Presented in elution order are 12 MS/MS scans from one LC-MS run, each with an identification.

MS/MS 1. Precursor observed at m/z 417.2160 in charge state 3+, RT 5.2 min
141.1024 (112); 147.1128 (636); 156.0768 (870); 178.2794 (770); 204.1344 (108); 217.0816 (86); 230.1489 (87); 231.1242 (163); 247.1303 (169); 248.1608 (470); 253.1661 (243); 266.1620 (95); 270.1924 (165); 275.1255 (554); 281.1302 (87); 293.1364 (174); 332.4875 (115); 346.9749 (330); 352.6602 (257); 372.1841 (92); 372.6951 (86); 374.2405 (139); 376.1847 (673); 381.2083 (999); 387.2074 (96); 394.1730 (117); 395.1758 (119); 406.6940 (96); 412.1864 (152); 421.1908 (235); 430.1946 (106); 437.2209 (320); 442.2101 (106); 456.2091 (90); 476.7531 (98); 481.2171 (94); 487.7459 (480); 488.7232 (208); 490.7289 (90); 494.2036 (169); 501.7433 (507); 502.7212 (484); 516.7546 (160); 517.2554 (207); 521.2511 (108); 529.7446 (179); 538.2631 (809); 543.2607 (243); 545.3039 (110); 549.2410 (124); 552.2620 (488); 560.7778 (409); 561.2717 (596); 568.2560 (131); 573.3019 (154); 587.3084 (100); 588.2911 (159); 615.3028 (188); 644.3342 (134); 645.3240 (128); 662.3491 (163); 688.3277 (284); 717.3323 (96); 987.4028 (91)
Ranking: {"IRSC[Carbamidomethyl]AERETK": 0.99}
Intensity explained: 26%
Measured neutral mass: 1248.626 Da
Ions assigned:
| m/z | ion |
|---|---|
| 147.1128 | y1+ |
| 501.7433 | b8++ |
| 552.2620 | b9++ |
| 248.1608 | y2+ |
| 437.2209 | b7++ |
| 543.2607 | b9-H2O++ |
| 253.1661 | b2-NH3+ |
| 517.2554 | b4+ |
| 270.1924 | b2+ |
| 662.3491 | y5+ |
| 588.2911 | b5+ |
| 644.3342 | y5-H2O+ |
| 645.3240 | y5-NH3+ |
| 717.3323 | b6+ |
| 490.7289 | y8++ |
| 230.1489 | y2-H2O+ |

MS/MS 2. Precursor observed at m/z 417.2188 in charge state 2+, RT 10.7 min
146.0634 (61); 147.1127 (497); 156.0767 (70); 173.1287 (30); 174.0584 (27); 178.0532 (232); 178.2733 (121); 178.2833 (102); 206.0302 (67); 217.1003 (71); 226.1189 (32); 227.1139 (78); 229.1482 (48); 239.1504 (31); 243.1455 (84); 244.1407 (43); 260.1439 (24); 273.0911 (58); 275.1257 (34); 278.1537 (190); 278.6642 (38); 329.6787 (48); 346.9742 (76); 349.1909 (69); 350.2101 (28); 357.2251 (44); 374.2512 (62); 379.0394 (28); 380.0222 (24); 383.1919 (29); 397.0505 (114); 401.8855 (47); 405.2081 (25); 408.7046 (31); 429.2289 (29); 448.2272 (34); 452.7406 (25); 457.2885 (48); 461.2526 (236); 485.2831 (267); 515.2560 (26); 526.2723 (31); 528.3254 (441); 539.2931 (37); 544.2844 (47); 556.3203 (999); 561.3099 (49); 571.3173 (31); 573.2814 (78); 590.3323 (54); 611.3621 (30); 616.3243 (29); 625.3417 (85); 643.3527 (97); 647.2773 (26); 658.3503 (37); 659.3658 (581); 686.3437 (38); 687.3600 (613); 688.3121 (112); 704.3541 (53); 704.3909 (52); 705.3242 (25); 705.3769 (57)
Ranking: {"[Acetyl]-MVRSGNK": 0.90}
Intensity explained: 15%
Species: Homo sapiens
Measured neutral mass: 832.423 Da
Ions assigned:
| m/z | ion |
|---|---|
| 147.1127 | y1+ |
| 643.3527 | y6-NH3+ |
| 243.1455 | y2-H2O+ |
| 573.2814 | b5+ |
| 146.0634 | a1+ |
| 561.3099 | y5+ |
| 544.2844 | y5-NH3+ |
| 408.7046 | prec-NH3++ |
| 429.2289 | b3+ |
| 174.0584 | b1+ |
| 405.2081 | y4+ |

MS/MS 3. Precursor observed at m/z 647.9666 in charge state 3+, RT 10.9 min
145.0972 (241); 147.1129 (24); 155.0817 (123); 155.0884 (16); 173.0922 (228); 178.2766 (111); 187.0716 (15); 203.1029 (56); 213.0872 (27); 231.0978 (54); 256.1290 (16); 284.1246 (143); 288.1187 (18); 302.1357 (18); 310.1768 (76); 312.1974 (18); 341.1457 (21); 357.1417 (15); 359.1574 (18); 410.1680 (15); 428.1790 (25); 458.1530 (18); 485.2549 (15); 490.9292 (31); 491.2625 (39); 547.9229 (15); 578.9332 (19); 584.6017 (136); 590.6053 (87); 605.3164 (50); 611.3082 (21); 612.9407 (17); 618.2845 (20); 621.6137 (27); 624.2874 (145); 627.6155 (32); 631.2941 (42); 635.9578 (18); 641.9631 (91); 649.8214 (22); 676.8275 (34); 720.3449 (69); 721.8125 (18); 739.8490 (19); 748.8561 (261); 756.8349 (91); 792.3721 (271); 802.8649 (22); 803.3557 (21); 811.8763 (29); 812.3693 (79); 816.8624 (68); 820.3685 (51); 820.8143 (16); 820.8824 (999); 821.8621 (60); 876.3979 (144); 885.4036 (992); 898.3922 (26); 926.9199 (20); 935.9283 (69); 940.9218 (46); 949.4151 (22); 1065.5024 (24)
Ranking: {"ATEGSGSMRGGGGGNAREYK": 0.99}
Intensity explained: 81%
Species: Homo sapiens
Measured neutral mass: 1940.878 Da
Ions assigned:
| m/z | ion |
|---|---|
| 820.8824 | y17++ |
| 885.4036 | y18++ |
| 792.3721 | y16++ |
| 748.8561 | y15++ |
| 145.0972 | a2+ |
| 173.0922 | b2+ |
| 624.2874 | y19+++ |
| 876.3979 | y18-H2O++ |
| 284.1246 | b3-H2O+ |
| 155.0817 | b2-H2O+ |
| 641.9631 | prec-H2O+++ |
| 590.6053 | y18+++ |
| 812.3693 | y17-NH3++ |
| 310.1768 | y2+ |
| 935.9283 | y19++ |
| 720.3449 | y14++ |
| 816.8624 | b18++ |
| 203.1029 | internal-TE-CO |
| 231.0978 | internal-TE |
| 676.8275 | y13++ |
| 811.8763 | y17-H2O++ |
| 213.0872 | internal-TE-H2O |
| 898.3922 | b19++ |
| 428.1790 | b5-H2O+ |
| 147.1129 | y1+ |
| 1065.5024 | y11+ |
| 611.3082 | y12++ |
| 341.1457 | b4-H2O+ |
| 926.9199 | y19-H2O++ |
| 739.8490 | y15-H2O++ |
| 359.1574 | b4+ |
| 288.1187 | internal-TEG |
| 302.1357 | b3+ |
| 187.0716 | internal-EG |

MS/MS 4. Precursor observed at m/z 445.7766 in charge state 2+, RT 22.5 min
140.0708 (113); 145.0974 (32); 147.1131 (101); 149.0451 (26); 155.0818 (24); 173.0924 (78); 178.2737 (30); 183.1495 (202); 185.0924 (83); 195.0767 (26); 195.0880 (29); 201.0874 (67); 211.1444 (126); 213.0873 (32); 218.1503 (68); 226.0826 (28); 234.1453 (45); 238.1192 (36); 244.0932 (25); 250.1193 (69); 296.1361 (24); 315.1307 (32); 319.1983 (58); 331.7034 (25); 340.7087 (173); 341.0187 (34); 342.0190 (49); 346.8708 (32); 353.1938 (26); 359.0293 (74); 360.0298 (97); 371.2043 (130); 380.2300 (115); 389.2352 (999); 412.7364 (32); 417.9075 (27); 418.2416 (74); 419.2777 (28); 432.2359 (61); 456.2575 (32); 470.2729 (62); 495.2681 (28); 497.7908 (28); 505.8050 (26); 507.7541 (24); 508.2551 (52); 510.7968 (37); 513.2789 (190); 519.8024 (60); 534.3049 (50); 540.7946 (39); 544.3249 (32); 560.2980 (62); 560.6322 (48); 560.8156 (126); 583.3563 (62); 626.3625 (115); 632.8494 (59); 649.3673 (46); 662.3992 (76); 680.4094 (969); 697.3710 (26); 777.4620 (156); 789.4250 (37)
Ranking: {"IPPLVHSK": 0.99}
Intensity explained: 58%
Measured neutral mass: 889.539 Da
Ions assigned:
| m/z | ion |
|---|---|
| 389.2352 | y7++ |
| 680.4094 | y6+ |
| 183.1495 | a2+ |
| 340.7087 | y6++ |
| 777.4620 | y7+ |
| 371.2043 | y3+ |
| 211.1444 | b2+ |
| 380.2300 | y7-H2O++ |
| 147.1131 | y1+ |
| 662.3992 | y6-H2O+ |
| 583.3563 | y5+ |
| 470.2729 | y4+ |
| 534.3049 | internal-PLVHS |
| 234.1453 | y2+ |
| 544.3249 | internal-PPLVH |
| 353.1938 | y3-H2O+ |
| 331.7034 | y6-H2O++ |
Looks chimeric with: ETAENYLGHTAK (3+, m/z 445.22): y2+ 218.1503, y3+ 319.1983, y4+ 456.2575, y5+ 513.2789, y6+ 626.3625, y7+ 789.4250

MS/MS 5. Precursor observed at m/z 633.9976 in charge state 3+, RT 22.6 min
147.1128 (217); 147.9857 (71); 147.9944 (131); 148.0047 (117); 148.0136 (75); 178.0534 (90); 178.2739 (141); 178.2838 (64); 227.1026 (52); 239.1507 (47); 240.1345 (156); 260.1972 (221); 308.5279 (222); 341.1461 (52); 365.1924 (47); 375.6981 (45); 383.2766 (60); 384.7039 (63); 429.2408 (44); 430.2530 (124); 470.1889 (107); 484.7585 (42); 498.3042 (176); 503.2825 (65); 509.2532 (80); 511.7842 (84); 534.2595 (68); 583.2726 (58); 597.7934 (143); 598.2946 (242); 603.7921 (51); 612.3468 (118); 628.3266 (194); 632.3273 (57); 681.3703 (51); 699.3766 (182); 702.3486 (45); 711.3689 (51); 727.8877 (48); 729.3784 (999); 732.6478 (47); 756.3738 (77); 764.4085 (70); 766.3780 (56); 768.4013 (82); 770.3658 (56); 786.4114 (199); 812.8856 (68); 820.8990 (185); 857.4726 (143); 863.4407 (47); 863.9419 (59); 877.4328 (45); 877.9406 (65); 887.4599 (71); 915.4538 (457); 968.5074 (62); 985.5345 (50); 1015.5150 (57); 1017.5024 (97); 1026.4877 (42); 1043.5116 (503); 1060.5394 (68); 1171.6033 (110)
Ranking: {"RIIDNSSEQKPENELK": 0.99}
Intensity explained: 67%
Species: Homo sapiens
Measured neutral mass: 1898.971 Da
Ions assigned:
| m/z | ion |
|---|---|
| 729.3784 | y6+ |
| 1043.5116 | b9+ |
| 915.4538 | b8+ |
| 260.1972 | y2+ |
| 147.1128 | y1+ |
| 786.4114 | b7+ |
| 628.3266 | prec-NH3+++ |
| 820.8990 | b14++ |
| 699.3766 | b6+ |
| 498.3042 | b4+ |
| 857.4726 | y7+ |
| 612.3468 | b5+ |
| 1171.6033 | b10+ |
| 470.1889 | internal-PENE |
| 768.4013 | b7-H2O+ |
| 756.3738 | b13++ |
| 887.4599 | a8+ |
| 503.2825 | y4+ |
| 877.9406 | b15++ isotope |
| 384.7039 | b7-H2O++ |
| 968.5074 | y8-NH3+ |
| 383.2766 | b3+ |
| 863.9419 | y15-H2O++ isotope |
| 583.2726 | internal-PENEL |
| 632.3273 | y5+ |
| 1015.5150 | a9+ |
| 341.1461 | internal-PEN |
| 227.1026 | internal-PE |
| 681.3703 | b6-H2O+ |
| 711.3689 | y6-H2O+ |
| 985.5345 | y8+ |
| 365.1924 | y6++ |
| 863.4407 | y15-H2O++ |
| 877.4328 | b15++ |
| 429.2408 | y7++ |
| 484.7585 | y8-NH3++ |
| 1026.4877 | b9-NH3+ |

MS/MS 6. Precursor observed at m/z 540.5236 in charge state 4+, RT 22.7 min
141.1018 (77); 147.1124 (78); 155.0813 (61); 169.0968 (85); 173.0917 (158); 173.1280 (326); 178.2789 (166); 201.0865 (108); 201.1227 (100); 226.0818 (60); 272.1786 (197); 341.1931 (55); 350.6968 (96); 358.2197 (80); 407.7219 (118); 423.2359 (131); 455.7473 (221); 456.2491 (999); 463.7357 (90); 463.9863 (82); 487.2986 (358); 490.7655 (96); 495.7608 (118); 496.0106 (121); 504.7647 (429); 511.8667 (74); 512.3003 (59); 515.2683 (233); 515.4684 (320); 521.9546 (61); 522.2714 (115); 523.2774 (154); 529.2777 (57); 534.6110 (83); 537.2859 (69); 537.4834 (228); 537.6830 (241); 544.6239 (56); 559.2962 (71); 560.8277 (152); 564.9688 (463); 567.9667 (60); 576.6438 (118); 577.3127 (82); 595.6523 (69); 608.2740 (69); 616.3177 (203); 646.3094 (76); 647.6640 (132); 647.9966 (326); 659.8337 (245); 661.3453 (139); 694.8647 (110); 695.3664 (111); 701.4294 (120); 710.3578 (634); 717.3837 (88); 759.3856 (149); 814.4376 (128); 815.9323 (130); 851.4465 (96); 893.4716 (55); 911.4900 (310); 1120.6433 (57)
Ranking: {"AEQEALESQRQLEETRNK": 0.90}
Intensity explained: 10%
Species: Homo sapiens
Measured neutral mass: 2158.065 Da
Ions assigned:
| m/z | ion |
|---|---|
| 173.0917 | a2+ |
| 759.3856 | y12++ |
| 815.9323 | y13++ |
| 695.3664 | y11++ isotope |
| 694.8647 | y11++ |
| 201.0865 | b2+ |
| 851.4465 | y14++ |
| 147.1124 | y1+ |
| 567.9667 | y14+++ |

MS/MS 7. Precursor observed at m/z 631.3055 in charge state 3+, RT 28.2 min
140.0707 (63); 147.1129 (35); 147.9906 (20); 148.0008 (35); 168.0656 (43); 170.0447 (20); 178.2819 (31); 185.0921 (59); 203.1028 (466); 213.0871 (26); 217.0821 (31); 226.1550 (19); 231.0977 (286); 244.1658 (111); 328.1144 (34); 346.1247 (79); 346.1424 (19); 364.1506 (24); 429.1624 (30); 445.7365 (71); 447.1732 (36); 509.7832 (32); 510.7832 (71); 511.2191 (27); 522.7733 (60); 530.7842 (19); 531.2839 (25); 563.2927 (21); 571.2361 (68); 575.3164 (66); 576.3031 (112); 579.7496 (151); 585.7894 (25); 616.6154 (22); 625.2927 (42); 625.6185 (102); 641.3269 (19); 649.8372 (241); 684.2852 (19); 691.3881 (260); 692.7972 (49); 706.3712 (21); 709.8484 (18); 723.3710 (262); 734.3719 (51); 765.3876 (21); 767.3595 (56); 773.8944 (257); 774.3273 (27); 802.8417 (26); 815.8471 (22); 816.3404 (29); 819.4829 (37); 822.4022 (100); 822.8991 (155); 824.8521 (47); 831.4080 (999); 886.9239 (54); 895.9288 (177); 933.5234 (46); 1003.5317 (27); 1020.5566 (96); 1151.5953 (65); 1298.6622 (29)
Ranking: {"TEDTFFMSNKPQRYK": 0.99}
Intensity explained: 74%
Species: Homo sapiens
Measured neutral mass: 1890.895 Da
Ions assigned:
| m/z | ion |
|---|---|
| 831.4080 | y13++ |
| 203.1028 | a2+ |
| 231.0977 | b2+ |
| 723.3710 | y11++ |
| 691.3881 | y5+ |
| 773.8944 | y12++ |
| 649.8372 | y10++ |
| 895.9288 | y14++ |
| 822.8991 | y13-NH3++ |
| 576.3031 | y9++ |
| 822.4022 | y13-H2O++ |
| 1020.5566 | y8+ |
| 346.1247 | b3+ |
| 510.7832 | y8++ |
| 1151.5953 | y9+ |
| 886.9239 | y14-H2O++ |
| 933.5234 | y7+ |
| 819.4829 | y6+ |
| 447.1732 | b4+ |
| 147.1129 | y1+ |
| 328.1144 | b3-H2O+ |
| 217.0821 | internal-DT |
| 429.1624 | b4-H2O+ |
| 1298.6622 | y10+ |
| 1003.5317 | y8-NH3+ |
| 511.2191 | internal-DTFF |
| 213.0871 | b2-H2O+ |
| 364.1506 | internal-DTF |
| 765.3876 | y12-NH3++ |
| 346.1424 | internal-DTF-H2O |
| 226.1550 | internal-KP |
| 641.3269 | y10-NH3++ |

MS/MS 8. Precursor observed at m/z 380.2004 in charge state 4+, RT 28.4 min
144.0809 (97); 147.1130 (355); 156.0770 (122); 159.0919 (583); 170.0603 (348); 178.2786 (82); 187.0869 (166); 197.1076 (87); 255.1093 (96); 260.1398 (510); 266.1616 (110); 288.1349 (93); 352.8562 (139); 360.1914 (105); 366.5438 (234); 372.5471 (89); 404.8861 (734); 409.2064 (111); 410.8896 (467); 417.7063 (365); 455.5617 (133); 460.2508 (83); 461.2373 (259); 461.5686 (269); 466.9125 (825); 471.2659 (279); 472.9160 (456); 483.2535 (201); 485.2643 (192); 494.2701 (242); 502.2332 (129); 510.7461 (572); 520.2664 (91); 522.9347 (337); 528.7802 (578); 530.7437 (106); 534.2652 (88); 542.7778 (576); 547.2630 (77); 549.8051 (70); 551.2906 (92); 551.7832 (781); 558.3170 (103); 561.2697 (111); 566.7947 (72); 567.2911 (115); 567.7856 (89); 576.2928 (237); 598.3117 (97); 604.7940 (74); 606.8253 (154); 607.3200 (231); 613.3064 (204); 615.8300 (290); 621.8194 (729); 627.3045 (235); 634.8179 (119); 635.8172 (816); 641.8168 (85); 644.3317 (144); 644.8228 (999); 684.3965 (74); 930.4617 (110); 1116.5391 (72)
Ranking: {"TWDRFQMRIHK": 0.99}
Intensity explained: 23%
Species: Homo sapiens
Measured neutral mass: 1516.772 Da
Ions assigned:
| m/z | ion |
|---|---|
| 159.0919 | imm W |
| 260.1398 | a2+ |
| 410.8896 | y9+++ |
| 472.9160 | y10+++ |
| 147.1130 | y1+ |
| 615.8300 | y9++ |
| 607.3200 | y9-NH3++ |
| 606.8253 | y9-H2O++ |
| 561.2697 | b8++ |
| 266.1616 | y2-H2O+ |
| 558.3170 | y8++ |
| 288.1349 | b2+ |
| 372.5471 | y8+++ |
| 547.2630 | internal-DRFQ |
| 684.3965 | y5+ |
| 549.8051 | y8-NH3++ |

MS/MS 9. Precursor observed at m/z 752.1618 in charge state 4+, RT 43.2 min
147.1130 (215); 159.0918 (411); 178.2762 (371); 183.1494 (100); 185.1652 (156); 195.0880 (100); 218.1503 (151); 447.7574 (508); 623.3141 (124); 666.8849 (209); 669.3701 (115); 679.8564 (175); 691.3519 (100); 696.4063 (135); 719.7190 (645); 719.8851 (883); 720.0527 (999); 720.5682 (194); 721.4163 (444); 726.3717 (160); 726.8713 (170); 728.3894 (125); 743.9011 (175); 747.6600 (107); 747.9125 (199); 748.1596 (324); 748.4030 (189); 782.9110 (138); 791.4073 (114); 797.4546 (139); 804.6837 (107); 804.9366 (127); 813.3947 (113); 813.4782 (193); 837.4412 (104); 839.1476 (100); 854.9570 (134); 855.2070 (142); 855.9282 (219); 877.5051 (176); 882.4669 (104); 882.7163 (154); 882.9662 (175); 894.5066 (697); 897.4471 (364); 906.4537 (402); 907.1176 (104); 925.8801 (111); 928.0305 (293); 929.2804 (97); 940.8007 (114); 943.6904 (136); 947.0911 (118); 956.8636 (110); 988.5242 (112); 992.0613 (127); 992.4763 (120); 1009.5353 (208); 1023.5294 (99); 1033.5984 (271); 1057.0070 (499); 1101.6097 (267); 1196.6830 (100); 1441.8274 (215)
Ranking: {"HGYEKPTPIQTQAIPAIMSGRDLIGIAK": 0.90}
Intensity explained: 23%
Measured neutral mass: 3004.618 Da
Ions assigned:
| m/z | ion |
|---|---|
| 721.4163 | y14++ |
| 748.1596 | prec-NH3++++ isotope |
| 928.0305 | y18++ |
| 147.1130 | y1+ |
| 1441.8274 | y14+ |
| 747.9125 | prec-NH3++++ |
| 813.4782 | y16++ |
| 877.5051 | y17++ |
| 726.8713 | b13++ isotope |
| 726.3717 | b13++ |
| 218.1503 | y2+ |
| 782.9110 | b14++ |
| 992.0613 | y19++ |
| 813.3947 | b7+ |
| 956.8636 | y27+++ |
| 747.6600 | prec-H2O++++ |
| 195.0880 | b2+ |
| 1023.5294 | b9+ |

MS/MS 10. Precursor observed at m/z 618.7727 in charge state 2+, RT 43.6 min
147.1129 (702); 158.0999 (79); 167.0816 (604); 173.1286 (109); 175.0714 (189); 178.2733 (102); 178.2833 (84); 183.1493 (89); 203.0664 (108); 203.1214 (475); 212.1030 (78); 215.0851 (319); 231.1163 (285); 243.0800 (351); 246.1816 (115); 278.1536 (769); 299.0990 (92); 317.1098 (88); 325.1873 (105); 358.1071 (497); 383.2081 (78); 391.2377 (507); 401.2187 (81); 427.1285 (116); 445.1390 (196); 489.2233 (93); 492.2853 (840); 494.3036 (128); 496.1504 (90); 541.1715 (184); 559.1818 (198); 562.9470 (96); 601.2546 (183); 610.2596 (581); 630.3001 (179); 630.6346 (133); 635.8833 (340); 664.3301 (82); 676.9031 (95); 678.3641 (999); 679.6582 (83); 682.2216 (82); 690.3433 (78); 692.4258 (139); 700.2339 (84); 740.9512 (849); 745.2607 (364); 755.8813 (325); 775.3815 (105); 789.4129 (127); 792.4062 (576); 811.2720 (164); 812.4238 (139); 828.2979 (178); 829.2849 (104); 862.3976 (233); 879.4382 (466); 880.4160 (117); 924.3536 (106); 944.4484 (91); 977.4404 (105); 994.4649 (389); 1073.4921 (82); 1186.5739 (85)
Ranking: {"[Gln->pyro-Glu]-QMDSNWTLMK": 0.99}
Intensity explained: 60%
Species: Homo sapiens
Measured neutral mass: 1235.531 Da
Ions assigned:
| m/z | ion |
|---|---|
| 678.3641 | y5+ |
| 492.2853 | y4+ |
| 278.1536 | y2+ |
| 147.1129 | y1+ |
| 610.2596 | prec-NH3++ |
| 792.4062 | y6+ |
| 391.2377 | y3+ |
| 358.1071 | b3+ |
| 879.4382 | y7+ |
| 994.4649 | y8+ |
| 745.2607 | b6+ |
| 243.0800 | b2+ |
| 215.0851 | a2+ |
| 559.1818 | b5+ |
| 445.1390 | b4+ |
| 175.0714 | internal-DS-CO |
| 541.1715 | b5-H2O+ |
| 828.2979 | b7-H2O+ |
| 427.1285 | b4-H2O+ |
| 203.0664 | internal-DS |
| 775.3815 | y6-NH3+ |
| 977.4404 | y8-NH3+ |
| 829.2849 | b7-NH3+ |
| 489.2233 | y8-NH3++ |
| 299.0990 | internal-DSN-H2O |
| 317.1098 | internal-DSN |
| 401.2187 | internal-WTL |
| 383.2081 | internal-WTL-H2O |

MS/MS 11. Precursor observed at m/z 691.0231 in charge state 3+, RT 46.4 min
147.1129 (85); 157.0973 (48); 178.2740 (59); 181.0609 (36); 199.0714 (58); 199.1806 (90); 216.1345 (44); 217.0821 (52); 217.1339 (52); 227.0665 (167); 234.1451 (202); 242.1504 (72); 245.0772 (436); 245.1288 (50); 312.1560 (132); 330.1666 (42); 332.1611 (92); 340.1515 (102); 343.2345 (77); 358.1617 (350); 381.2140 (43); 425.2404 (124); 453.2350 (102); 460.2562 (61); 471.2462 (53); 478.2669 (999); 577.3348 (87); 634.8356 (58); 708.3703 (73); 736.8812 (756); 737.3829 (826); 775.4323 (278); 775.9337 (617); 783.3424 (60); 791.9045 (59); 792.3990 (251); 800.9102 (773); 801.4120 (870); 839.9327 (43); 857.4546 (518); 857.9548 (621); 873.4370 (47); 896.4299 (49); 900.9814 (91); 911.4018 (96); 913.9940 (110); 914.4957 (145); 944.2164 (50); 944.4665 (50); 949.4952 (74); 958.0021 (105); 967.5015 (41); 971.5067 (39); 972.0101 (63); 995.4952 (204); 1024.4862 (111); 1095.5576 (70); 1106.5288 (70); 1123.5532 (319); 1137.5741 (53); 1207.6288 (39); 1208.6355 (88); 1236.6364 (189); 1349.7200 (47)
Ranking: {"EDIIQGFRYGSDIVPFSK": 0.99}
Intensity explained: 72%
Species: Homo sapiens
Measured neutral mass: 2070.047 Da
Ions assigned:
| m/z | ion |
|---|---|
| 478.2669 | y4+ |
| 801.4120 | y14++ isotope |
| 737.3829 | y13++ isotope |
| 800.9102 | y14++ |
| 736.8812 | y13++ |
| 857.9548 | y15++ isotope |
| 857.4546 | y15++ |
| 245.0772 | b2+ |
| 358.1617 | b3+ |
| 792.3990 | y14-NH3++ |
| 234.1451 | y2+ |
| 227.0665 | b2-H2O+ |
| 914.4957 | y16++ isotope |
| 425.2404 | internal-DIVP |
| 913.9940 | y16++ |
| 340.1515 | b3-H2O+ |
| 453.2350 | b4-H2O+ |
| 332.1611 | internal-PFS |
| 577.3348 | y5+ |
| 147.1129 | y1+ |
| 949.4952 | y9+ |
| 708.3703 | y12++ |
| 242.1504 | internal-IQ |
| 972.0101 | y17++ isotope |
| 460.2562 | y4-H2O+ |
| 791.9045 | y14-H2O++ |
| 634.8356 | y11++ |
| 471.2462 | b4+ |
| 217.0821 | a2+ |
| 217.1339 | internal-PF-CO |
| 245.1288 | internal-PF |
| 216.1345 | y2-H2O+ |
| 381.2140 | y3+ |
| 330.1666 | a3+ |
| 971.5067 | y17++ |

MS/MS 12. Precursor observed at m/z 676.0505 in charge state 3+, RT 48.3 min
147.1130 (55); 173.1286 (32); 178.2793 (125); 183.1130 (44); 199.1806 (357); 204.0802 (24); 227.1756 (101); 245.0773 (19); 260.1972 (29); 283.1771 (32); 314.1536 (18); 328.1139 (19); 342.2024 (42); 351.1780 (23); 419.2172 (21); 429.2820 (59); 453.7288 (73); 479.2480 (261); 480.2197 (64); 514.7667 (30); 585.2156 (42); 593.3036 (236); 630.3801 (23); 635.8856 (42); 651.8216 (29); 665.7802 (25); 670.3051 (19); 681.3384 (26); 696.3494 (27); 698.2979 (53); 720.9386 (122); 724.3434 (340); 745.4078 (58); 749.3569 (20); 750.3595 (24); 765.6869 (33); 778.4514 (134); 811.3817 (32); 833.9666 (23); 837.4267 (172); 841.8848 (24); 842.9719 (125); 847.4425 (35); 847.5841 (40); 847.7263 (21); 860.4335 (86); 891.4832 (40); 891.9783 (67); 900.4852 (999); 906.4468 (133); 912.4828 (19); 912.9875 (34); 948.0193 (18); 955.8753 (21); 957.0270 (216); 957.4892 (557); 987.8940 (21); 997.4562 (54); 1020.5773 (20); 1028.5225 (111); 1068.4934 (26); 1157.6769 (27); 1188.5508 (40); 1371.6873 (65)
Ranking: {"IIDEDGLLNLIRTMPGKK": 0.99}
Intensity explained: 43%
Species: Homo sapiens
Measured neutral mass: 2025.130 Da
Ions assigned:
| m/z | ion |
|---|---|
| 900.4852 | y16++ |
| 199.1806 | a2+ |
| 957.0270 | y17++ |
| 778.4514 | y14++ |
| 842.9719 | y15++ |
| 720.9386 | y13++ |
| 227.1756 | b2+ |
| 891.9783 | y16-NH3++ |
| 429.2820 | y4+ |
| 147.1130 | y1+ |
| 342.2024 | b3+ |
| 635.8856 | y11++ |
| 891.4832 | y16-H2O++ |
| 283.1771 | internal-PGK |
| 1157.6769 | y10+ |
| 833.9666 | y15-H2O++ |
| 245.0773 | internal-DE |
| 948.0193 | y17-H2O++ |

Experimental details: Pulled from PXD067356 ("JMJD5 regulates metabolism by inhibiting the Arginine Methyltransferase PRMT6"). The study's record names Homo sapiens and Mus musculus. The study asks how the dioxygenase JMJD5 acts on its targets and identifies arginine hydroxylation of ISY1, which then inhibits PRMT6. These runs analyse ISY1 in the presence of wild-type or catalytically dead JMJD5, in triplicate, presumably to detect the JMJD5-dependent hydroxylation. Sample details: genotype: JMJD5 wild type. The digest was prepared with trypsin. Instrument = Orbitrap Fusion Lumos; fragmentation = HCD.